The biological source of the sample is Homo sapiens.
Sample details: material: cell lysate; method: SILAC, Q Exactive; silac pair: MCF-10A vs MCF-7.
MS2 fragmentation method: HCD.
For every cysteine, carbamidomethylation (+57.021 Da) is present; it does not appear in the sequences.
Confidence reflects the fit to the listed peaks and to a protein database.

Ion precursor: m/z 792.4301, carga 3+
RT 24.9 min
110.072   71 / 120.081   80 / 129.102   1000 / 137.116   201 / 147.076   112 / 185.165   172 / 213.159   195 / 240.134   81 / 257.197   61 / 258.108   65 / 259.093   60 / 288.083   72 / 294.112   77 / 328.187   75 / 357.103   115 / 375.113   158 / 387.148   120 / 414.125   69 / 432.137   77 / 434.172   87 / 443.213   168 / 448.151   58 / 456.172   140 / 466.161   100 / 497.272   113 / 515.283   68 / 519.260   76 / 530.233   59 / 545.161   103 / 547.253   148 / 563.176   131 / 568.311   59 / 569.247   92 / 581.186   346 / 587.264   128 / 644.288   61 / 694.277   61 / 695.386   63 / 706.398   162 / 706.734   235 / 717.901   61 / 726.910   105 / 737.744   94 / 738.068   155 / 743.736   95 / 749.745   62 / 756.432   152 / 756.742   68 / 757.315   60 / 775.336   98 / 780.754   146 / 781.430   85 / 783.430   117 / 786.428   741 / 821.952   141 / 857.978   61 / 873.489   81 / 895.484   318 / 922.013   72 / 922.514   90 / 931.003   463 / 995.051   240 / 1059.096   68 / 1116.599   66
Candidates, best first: {"EEKKAFMGPLKKDRIAKEEGA": "99%"}
Modifications: none
Theoretical neutral mass: 2374.2679 Da
Precursor mass error: +0.3 ppm
Backbone bonds with an ion: 9 of 20
Protein match: Large ribosomal subunit protein uL3 (RPL3, P39023)
Position in protein: 383-403
Taxon: Homo sapiens
Precursor neutral mass: 2374.268 Da
Assignments: 786.428 (precursor-H2O(3+)), 931.003 (y17(2+)), 895.484 (y16(2+)), 995.051 (y18(2+)), 706.734 (y19(3+) iso1), 706.398 (y19(3+)), 756.432 (y14(2+)), 821.952 (y15(2+)), 587.264 (y6-NH3), 387.148 (y4-H2O), 497.272 (b4-H2O), 147.076 (y2), 922.514 (b16(2+) iso1), 120.081 (imm. F), 922.013 (b16(2+)), 1059.096 (y19(2+)), 515.283 (b4), 1116.599 (y10), 258.108 (y3-H2O), 259.093 (b2), 568.311 (b5-H2O)